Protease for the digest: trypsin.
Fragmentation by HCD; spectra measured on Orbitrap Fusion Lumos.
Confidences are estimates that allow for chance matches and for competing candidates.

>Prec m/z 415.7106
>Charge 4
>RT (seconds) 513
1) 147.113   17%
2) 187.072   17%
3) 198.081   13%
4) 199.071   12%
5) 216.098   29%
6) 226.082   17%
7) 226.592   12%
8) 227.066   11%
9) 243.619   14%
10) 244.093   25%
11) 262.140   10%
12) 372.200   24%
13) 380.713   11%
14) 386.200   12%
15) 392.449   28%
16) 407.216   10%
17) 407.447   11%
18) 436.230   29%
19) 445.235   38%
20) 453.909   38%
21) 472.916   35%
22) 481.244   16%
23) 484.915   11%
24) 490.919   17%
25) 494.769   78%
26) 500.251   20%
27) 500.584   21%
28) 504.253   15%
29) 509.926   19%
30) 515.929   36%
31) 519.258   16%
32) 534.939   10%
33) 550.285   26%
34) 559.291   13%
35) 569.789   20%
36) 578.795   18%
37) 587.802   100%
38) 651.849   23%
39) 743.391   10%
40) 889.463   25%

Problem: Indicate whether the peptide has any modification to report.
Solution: Yes: a diglycine remnant of ubiquitin on K3.

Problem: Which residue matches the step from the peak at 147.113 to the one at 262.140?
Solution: The observed gap, 115.027, agrees with the residue mass of aspartate (D), 115.027.

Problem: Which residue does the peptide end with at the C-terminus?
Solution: K (lysine).

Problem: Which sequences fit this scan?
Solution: NEK(gg)GEVEQEKLDK
Certainty: 99%
Other contenders: -

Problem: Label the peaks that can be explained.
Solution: 147.11 (y1), 187.07 (int. GE), 216.10 (a2), 226.08 (b2-H2O), 227.07 (b2-NH3), 243.62 (b3 2+), 244.09 (b2), 262.14 (y2), 372.20 (y6-NH3 2+), 380.71 (y6 2+), 436.23 (y7-H2O 2+), 445.24 (y7 2+), 472.92 (y11 3+), 494.77 (y8 2+), 515.93 (y12 3+), 550.29 (y9-H2O 2+), 559.29 (y9 2+), 578.80 (y10-H2O 2+), 587.80 (y10 2+), 743.39 (y6-NH3), 889.46 (y7)

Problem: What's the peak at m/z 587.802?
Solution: The m/z 587.802 peak is y10 2+, meaning the last 10 residues (GEVEQEKLDK), charge 2+.

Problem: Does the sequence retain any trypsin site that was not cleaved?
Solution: Missed cleavage count: 1; located after K10.

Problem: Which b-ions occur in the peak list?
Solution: b2 and b3.

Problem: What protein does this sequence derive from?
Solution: Plasma membrane calcium-transporting ATPase 4 (ATP2B4, P23634), residues 733 to 745.